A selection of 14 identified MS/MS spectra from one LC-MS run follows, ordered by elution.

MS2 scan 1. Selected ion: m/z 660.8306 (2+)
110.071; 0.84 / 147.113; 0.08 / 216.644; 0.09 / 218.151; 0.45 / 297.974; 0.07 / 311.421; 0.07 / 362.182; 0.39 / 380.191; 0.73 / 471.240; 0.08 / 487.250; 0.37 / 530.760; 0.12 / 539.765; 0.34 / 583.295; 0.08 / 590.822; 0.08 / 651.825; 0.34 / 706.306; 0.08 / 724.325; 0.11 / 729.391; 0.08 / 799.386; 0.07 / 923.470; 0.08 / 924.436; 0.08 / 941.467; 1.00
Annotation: 147.113: y1+ +K, 218.151: y2+ +A, 487.250: y5+ +PGD, 729.391: y7+ +KN, 941.467: y9+ +PD, 471.240: y9++, 539.765: y10++ +H, 380.191: b3+ +ELH, 923.470: y9-H2O+, 924.436: y9-NH3+, 530.760: y10-H2O++, 362.182: b3-H2O+, 651.825: prec-H2O++, 110.071: Imm-H
Best match: ELHPDKNPGDAK 0.99
Formula: C56H89N17O20; Source protein: Chaperone protein DnaJ (dnaJ, Q0RBC2); Protein positions: 36-47; Taxon: Frankia alni

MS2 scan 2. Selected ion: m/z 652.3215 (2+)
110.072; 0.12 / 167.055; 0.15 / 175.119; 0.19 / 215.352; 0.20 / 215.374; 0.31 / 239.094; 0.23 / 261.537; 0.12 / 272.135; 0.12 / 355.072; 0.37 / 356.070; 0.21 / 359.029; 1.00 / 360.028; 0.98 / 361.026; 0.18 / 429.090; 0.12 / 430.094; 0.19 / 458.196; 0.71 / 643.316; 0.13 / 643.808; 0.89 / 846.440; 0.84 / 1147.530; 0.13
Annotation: 175.119: y1+ +R, 846.440: y9+, 1147.530: y12+ +DAD, 272.135: b2+ +RD, 458.196: b4+ +AD, 643.316: prec-H2O++, 643.808: prec-NH3++
Best match: RDADGQVVSSGGR 0.90
Formula: C50H86N20O21; Source protein: Phosphoribosylamine--glycine ligase (purD, Q0RBA0); Protein positions: 358-370; Taxon: Frankia alni

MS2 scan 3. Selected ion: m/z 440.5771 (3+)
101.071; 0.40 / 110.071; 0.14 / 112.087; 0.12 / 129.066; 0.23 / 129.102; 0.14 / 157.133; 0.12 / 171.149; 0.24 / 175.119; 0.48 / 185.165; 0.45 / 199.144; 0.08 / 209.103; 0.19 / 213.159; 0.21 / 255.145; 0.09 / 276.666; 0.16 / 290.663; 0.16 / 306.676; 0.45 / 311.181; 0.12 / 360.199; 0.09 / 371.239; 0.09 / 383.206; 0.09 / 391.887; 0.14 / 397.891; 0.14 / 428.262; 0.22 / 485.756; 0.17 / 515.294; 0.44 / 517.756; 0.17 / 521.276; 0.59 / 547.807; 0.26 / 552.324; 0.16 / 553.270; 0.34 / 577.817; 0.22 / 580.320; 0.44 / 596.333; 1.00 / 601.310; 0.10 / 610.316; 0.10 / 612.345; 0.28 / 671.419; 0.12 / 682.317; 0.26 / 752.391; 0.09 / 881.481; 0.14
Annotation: 175.119: y1+ +R, 371.239: y3+ +PV, 428.262: y4+ +G, 515.294: y5+ +S, 612.345: y6+ +P, 306.676: y6++, 881.481: y9+ +PTA, 547.807: y11++ +GR, 596.333: y12++ +P, 397.891: y12+++, 129.066: b2+ +GA, 101.071: a2+, 311.181: internal-PGR, 580.320: internal-PGRPTA, 112.087: Imm-R-NH3
Best match: GAPGRPTAPSGPVR 0.99
Formula: C56H94N20O17; Source protein: DNA helicase (FRAAL5977, Q0RD71); Protein positions: 1631-1644; Taxon: Frankia alni

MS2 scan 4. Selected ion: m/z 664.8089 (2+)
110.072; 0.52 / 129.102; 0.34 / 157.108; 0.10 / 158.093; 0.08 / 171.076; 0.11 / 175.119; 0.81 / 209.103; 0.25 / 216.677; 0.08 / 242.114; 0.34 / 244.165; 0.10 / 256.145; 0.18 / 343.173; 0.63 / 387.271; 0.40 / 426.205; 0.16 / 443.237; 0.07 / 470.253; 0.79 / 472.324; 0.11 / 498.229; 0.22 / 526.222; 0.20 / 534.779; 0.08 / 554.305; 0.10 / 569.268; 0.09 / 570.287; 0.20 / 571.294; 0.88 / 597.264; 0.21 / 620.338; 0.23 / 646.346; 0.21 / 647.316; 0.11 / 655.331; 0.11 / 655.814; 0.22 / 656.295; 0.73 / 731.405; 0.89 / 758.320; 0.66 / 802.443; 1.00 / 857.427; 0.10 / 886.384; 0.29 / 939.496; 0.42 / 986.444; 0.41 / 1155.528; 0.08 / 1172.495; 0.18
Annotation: 175.119: y1+ +R, 443.237: y5+, 571.294: y7+ +GA, 986.444: y11+, 343.173: b3+ +RAD, 758.320: b7+, 886.384: b9+ +GA, 157.108: y1-H2O+, 158.093: y1-NH3+, 426.205: y5-NH3+, 656.295: prec-NH3++
Best match: RADGGWDGAPGGGR 0.90
Formula: C54H81N21O19; Source protein: non-specific serine/threonine protein kinase (FRAAL4415, Q0RHH0); Protein positions: 422-435; Taxon: Frankia alni
Probable co-eluting peptide: STAEHAGTADLVR/2 at m/z 664.33, with 387.271: y3+, 526.222: b5+, 597.264: b6+, 731.405: y7+, 802.443: y8+, 939.496: y9+

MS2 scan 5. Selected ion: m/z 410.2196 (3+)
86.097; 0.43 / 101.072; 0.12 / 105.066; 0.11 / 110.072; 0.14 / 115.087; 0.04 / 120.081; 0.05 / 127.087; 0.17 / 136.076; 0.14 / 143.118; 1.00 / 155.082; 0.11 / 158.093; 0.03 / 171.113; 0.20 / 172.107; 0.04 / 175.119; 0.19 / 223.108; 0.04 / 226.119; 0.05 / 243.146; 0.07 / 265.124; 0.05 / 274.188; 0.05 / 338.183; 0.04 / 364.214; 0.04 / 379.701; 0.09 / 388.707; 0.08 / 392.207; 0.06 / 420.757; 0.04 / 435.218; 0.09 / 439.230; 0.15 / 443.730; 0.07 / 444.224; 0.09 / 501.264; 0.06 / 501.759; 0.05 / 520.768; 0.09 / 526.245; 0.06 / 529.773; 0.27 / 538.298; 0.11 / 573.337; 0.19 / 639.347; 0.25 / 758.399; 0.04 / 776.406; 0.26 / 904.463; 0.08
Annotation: 175.119: y1+ +R, 338.183: y2+ +Y, 439.230: y3+ +T, 538.298: y4+ +V, 639.347: y5+ +T, 776.406: y6+ +H, 388.707: y6++, 904.463: y7+ +Q, 501.264: y8++ +P, 529.773: y9++ +G, 171.113: b2+ +GL, 158.093: y1-NH3+, 758.399: y6-H2O+, 379.701: y6-H2O++, 443.730: y7-H2O++, 444.224: y7-NH3++, 520.768: y9-H2O++, 143.118: a2+, 127.087: internal-GP-CO, 155.082: internal-GP, 226.119: internal-PQ, 86.097: Imm-L/I, 101.072: Imm-Q, 110.072: Imm-H, 136.076: Imm-Y
Best match: GLGPQHTVTYR 0.99
Formula: C54H85N17O16; Source protein: FMN dependent NADH:quinone oxidoreductase (azoR, Q0RN11); Protein positions: 31-41; Taxon: Frankia alni

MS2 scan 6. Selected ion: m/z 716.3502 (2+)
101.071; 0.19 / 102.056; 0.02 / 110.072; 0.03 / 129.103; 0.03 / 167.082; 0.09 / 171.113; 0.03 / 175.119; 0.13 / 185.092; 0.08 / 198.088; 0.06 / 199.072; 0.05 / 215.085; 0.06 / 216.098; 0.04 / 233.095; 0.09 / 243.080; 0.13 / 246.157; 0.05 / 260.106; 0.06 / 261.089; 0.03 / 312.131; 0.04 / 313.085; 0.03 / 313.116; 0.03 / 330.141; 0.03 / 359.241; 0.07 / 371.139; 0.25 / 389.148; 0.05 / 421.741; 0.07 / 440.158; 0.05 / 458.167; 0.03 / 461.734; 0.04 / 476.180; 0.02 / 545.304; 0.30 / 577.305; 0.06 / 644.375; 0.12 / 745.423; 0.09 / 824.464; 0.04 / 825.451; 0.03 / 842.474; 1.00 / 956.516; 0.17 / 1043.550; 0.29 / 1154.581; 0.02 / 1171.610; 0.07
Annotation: 175.119: y1+ +R, 246.157: y2+ +A, 359.241: y3+ +I, 545.304: y5+ +GE, 644.375: y6+ +V, 745.423: y7+ +T, 842.474: y8+ +P, 421.741: y8++, 956.516: y9+ +N, 1043.550: y10+ +S, 1171.610: y11+ +Q, 261.089: b2+ +EM, 389.148: b3+ +Q, 476.180: b4+ +S, 824.464: y8-H2O+, 825.451: y8-NH3+, 1154.581: y11-NH3+, 577.305: y11-H2O++, 243.080: b2-H2O+, 371.139: b3-H2O+, 458.167: b4-H2O+, 102.056: a1+, 233.095: a2+, 198.088: internal-QS-H2O, 216.098: internal-QS, 260.106: internal-MQ, 312.131: internal-QSN-H2O, 330.141: internal-QSN, 101.071: Imm-Q
Best match: EMQSNPTVGEIAR 0.99
Formula: C58H98N18O22S; Source protein: VWFA domain-containing protein (FRAAL5146, Q0RFF8); Protein positions: 23-35; Taxon: Frankia alni

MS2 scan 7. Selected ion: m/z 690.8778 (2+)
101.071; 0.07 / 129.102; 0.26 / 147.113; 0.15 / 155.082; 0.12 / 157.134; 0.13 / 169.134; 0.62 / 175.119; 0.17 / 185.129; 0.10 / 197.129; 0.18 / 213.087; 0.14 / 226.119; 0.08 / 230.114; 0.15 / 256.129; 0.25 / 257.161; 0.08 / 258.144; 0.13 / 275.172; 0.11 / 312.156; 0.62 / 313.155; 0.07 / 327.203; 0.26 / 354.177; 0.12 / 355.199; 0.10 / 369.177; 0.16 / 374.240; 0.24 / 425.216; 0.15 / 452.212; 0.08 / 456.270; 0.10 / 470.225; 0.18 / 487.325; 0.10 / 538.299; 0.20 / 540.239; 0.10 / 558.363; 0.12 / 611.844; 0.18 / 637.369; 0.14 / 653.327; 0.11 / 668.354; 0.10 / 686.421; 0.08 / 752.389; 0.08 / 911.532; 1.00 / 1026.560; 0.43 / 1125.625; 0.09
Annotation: 147.113: y1+ +K, 275.172: y2+ +Q, 374.240: y3+ +V, 487.325: y4+ +I, 558.363: y5+ +A, 686.421: y6+ +Q, 911.532: y8+ +PQ, 456.270: y8++, 1026.560: y9+ +D, 1125.625: y10+ +V, 611.844: y11++ +P, 256.129: b3+ +TGP, 355.199: b4+ +V, 470.225: b5+ +D, 129.102: y1-H2O+, 257.161: y2-H2O+, 258.144: y2-NH3+, 452.212: b5-H2O+, 327.203: a4+, 155.082: internal-GP, 157.134: internal-AI-CO, 169.134: internal-PV-CO, 185.129: internal-AI, 197.129: internal-PV, 213.087: internal-DP, 226.119: internal-PQ, 312.156: internal-PVD, 354.177: internal-PQQ, 369.177: internal-GPVD, 425.216: internal-PQQA, 538.299: internal-PQQAI, 637.369: internal-PQQAIV, 101.071: Imm-Q
Best match: TGPVDPQQAIVQK 0.99
Formula: C60H101N17O20; Source protein: Membrane protein insertase YidC (FRAAL6881, Q0RAN7); Protein positions: 204-216; Taxon: Frankia alni

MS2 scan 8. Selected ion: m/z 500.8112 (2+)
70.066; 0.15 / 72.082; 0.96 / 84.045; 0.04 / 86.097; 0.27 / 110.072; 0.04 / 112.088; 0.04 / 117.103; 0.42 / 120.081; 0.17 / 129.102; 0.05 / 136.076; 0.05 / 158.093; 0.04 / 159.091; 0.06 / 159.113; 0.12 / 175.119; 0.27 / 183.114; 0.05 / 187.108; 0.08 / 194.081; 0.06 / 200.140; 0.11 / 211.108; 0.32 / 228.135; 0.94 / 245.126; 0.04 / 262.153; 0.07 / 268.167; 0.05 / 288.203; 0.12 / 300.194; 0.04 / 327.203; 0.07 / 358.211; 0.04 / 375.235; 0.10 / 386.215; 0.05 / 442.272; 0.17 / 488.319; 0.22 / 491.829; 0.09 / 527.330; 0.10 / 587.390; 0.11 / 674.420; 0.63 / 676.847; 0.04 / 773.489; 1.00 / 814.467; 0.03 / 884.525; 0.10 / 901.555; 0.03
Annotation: 175.119: y1+ +R, 262.153: y2+ +S, 375.235: y3+ +L, 488.319: y4+ +L, 587.390: y5+ +V, 674.420: y6+ +S, 773.489: y7+ +V, 901.555: y8+ +Q, 228.135: b2+ +VQ, 327.203: b3+ +V, 158.093: y1-NH3+, 245.126: y2-NH3+, 358.211: y3-NH3+, 884.525: y8-NH3+, 442.272: y8-H2O++, 211.108: b2-NH3+, 200.140: a2+, 159.113: internal-VS-CO, 187.108: internal-VS, 300.194: internal-SVL, 72.082: Imm-V, 84.045: Imm-Q-NH3, 86.097: Imm-L/I, 112.088: Imm-R-NH3
Best match: VQVSVLLSR 0.99
Formula: C44H81N13O13; Source protein: Nitroreductase domain-containing protein (FRAAL1586, Q0RQD4); Protein positions: 150-158; Taxon: Frankia alni

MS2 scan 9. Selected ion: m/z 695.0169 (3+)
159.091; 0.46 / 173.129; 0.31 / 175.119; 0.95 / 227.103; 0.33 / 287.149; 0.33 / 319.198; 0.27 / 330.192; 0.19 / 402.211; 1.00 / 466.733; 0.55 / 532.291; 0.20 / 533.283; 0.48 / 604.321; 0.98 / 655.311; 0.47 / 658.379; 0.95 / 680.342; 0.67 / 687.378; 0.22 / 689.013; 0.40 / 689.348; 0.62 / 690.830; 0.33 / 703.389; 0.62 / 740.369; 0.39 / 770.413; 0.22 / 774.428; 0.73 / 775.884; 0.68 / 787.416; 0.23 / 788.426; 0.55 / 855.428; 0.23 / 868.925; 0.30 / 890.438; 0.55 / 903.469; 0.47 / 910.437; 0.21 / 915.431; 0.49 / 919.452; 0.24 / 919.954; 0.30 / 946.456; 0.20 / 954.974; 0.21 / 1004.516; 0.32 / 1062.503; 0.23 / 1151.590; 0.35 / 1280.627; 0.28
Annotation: 175.119: y1+ +R, 533.283: y4+ +WTA, 604.321: y5+ +A, 703.389: y6+ +V, 774.428: y7+ +A, 903.469: y8+ +E, 1004.516: y9+ +T, 1151.590: y10+ +F, 1280.627: y11+ +E, 890.438: y15++, 532.291: b4+, 402.211: b6++ +RD, 466.733: b7++ +E, 655.311: b10++ +FTE, 690.830: b11++ +A, 740.369: b12++ +V, 775.884: b13++ +A, 868.925: b14++ +W, 919.452: b15++ +T, 954.974: b16++ +A, 287.149: b2-NH3+, 915.431: b7-NH3+, 1062.503: b8-NH3+, 910.437: b15-H2O++, 946.456: b16-NH3++, 689.013: prec-H2O+++, 689.348: prec-NH3+++, 159.091: Imm-W, 919.954: b15++ iso1
Best match: FRVERDEFTEAVAWTAR 0.99
Formula: C93H139N27O28; Source protein: Beta sliding clamp (dnaN, Q0RUQ2); Protein positions: 24-40; Taxon: Frankia alni

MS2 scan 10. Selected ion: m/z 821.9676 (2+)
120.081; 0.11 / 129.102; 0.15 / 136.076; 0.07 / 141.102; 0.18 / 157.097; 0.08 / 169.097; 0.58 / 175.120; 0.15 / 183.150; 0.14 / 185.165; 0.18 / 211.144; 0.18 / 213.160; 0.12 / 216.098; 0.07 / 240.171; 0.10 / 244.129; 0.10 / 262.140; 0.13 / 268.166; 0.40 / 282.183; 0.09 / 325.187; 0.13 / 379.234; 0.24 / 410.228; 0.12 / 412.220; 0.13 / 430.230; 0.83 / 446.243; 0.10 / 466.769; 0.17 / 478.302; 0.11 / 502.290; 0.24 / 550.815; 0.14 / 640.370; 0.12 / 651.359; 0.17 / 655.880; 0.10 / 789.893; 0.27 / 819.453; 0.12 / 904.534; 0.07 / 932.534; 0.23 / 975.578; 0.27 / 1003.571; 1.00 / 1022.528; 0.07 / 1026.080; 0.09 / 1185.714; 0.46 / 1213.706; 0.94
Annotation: 262.140: y3+ +VGS, 430.230: y5+ +PA, 640.370: y7+ +PL, 651.359: b7+, 819.453: b9+ +PA, 410.228: b9++, 932.534: b10+ +L, 466.769: b10++, 1003.571: b11+ +A, 502.290: b11++, 550.815: b12++ +P, 1213.706: b13+ +L, 655.880: b14++ +P, 244.129: y3-H2O+, 412.220: y5-H2O+, 904.534: a10+, 975.578: a11+, 1185.714: a13+, 129.102: internal-VG-CO, 141.102: internal-PA-CO, 157.097: internal-VG, 169.097: internal-PA, 183.150: internal-PL-CO, 211.144: internal-PL, 268.166: internal-PAV, 282.183: internal-PAL, 325.187: internal-PAVG, 379.234: internal-APLP, 478.302: internal-PLPAV
Best match: RPASPAAPALAPLPAVGS 0.90
Formula: C74H123N21O21; Source protein: Hydrolase (FRAAL4405, Q0RHH9); Protein positions: 341-358; Taxon: Frankia alni

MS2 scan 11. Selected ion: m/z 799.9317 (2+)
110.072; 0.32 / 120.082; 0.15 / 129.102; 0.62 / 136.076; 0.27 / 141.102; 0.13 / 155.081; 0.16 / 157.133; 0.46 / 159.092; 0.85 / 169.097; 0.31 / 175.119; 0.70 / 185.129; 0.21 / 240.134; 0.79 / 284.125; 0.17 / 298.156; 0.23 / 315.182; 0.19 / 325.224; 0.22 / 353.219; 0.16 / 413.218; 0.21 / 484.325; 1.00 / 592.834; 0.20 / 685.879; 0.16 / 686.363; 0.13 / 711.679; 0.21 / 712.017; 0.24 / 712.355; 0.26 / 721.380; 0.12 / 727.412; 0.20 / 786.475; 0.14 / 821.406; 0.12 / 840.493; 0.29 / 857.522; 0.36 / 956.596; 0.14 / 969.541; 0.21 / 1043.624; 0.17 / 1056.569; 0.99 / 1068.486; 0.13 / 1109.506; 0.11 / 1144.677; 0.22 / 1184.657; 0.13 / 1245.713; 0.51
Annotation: 175.119: y1+ +R, 484.325: y4+ +PVI, 727.412: y6+ +QD, 840.493: y7+ +L, 969.541: y8+ +E, 1056.569: y9+ +S, 1184.657: y10+ +K, 592.834: y10++, 685.879: y11++ +W, 159.092: Imm-W
Best match: LDWKSELQDPVIR 0.99
Formula: C72H115N19O22; Source protein: Sulfurtransferase (FRAAL0943, Q0RS56); Protein positions: 39-51; Taxon: Frankia alni

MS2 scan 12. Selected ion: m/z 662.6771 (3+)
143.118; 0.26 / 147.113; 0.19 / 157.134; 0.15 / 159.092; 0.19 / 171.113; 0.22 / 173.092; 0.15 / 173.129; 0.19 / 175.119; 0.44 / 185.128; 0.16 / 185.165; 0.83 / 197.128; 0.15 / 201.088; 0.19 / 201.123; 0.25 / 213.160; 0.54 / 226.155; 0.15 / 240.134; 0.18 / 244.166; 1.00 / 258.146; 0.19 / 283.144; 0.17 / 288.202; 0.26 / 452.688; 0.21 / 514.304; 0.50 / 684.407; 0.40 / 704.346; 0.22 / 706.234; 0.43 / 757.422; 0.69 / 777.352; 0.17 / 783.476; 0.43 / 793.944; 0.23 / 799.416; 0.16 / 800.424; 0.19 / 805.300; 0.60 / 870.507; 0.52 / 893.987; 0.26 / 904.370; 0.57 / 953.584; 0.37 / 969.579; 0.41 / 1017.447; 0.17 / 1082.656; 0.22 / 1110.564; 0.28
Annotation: 147.113: y1+ +K, 244.166: y2+ +P, 757.422: y7+, 870.507: y8+ +L, 969.579: y9+ +V, 1082.656: y10+ +I, 706.234: b7+, 805.300: b8+ +V, 904.370: b9+ +V, 1017.447: b10+ +I, 226.155: y2-H2O+
Best match: M(+15.99)ADADADVVIVLSQQGLPK 0.90
Formula: C85H144N22O30S; Source protein: ABC-type Fe3+-siderophores transport system (FRAAL4168, Q0RI61); Protein positions: 204-222; Taxon: Frankia alni

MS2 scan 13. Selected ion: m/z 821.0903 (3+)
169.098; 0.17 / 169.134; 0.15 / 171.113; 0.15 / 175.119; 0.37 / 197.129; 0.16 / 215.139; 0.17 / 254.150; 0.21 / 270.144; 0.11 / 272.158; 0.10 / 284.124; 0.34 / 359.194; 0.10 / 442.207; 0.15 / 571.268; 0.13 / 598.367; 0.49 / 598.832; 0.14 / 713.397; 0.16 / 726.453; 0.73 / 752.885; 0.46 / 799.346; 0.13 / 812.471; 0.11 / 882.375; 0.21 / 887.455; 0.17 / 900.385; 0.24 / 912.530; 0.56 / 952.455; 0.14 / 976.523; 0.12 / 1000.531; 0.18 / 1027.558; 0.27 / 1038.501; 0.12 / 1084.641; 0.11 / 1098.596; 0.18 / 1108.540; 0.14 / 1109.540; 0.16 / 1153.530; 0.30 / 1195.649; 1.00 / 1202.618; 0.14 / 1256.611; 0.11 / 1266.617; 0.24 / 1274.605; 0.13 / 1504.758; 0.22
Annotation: 175.119: y1+ +R, 726.453: y6+, 912.530: y7+ +W, 1027.558: y8+ +D, 1098.596: y9+ +A, 1195.649: y10+ +P, 799.346: b8+, 900.385: b9+ +T, 1153.530: b12+ +PVG, 1266.617: b13+ +L, 882.375: b9-H2O+, 1202.618: b13-CH4SO+, 169.098: internal-PA, 169.134: internal-PV-CO, 171.113: internal-GI, 197.129: internal-PV, 215.139: internal-IT, 254.150: internal-PVG, 272.158: internal-GIT, 284.124: internal-PAD
Best match: TGM(+15.99)EHGGITPVGLPADWPLLIDR 0.90
Formula: C110H173N29O33S; Source protein: YbaK/aminoacyl-tRNA synthetase-associated domain-containing protein (FRAAL6385, Q0RC21); Protein positions: 113-135; Taxon: Frankia alni
Probable co-eluting peptide: VC(+57.02)SDEGWIEIGGC(+57.02)GMVDPNVLR/3 at m/z 821.71, with 598.367: y5+, 713.397: y6+, 1000.531: y9+, 1274.605: y12+

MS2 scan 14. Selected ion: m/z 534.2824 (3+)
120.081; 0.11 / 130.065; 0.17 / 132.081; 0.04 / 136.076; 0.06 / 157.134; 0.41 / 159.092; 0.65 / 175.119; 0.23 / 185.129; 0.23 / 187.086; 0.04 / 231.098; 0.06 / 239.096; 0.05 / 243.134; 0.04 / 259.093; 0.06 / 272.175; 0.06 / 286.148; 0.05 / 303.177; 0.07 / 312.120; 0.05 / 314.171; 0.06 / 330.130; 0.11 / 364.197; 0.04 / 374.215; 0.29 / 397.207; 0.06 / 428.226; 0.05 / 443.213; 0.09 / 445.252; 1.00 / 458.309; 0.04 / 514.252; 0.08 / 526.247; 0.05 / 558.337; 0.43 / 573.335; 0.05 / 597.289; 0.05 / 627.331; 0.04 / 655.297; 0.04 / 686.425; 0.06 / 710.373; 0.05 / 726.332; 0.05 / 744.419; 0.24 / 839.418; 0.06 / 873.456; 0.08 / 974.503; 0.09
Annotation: 175.119: y1+ +R, 303.177: y2+ +Q, 374.215: y3+ +A, 445.252: y4+ +A, 558.337: y5+ +L, 744.419: y6+ +W, 873.456: y7+ +E, 974.503: y8+ +T, 185.129: b2+ +AL, 314.171: b3+ +E, 443.213: b4+ +E, 514.252: b5+ +A, 627.331: b6+ +L, 286.148: y2-NH3+, 428.226: y4-NH3+, 364.197: y6-NH3++, 710.373: b7-H2O+, 839.418: b8-H2O+, 157.134: a2+, 231.098: internal-TE, 243.134: internal-LE, 259.093: internal-EE, 312.120: internal-EEA-H2O, 330.130: internal-EEA, 159.092: Imm-W
Best match: ALEEALTEWLAAQR 0.99
Formula: C71H113N19O23; Source protein: Effector-associated domain-containing protein (FRAAL4151, Q0RI78); Protein positions: 66-79; Taxon: Frankia alni

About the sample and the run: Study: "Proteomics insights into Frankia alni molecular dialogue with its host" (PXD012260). The material is from Frankia alni ACN14a. enzyme=trypsin. Source instrument: Q Exactive.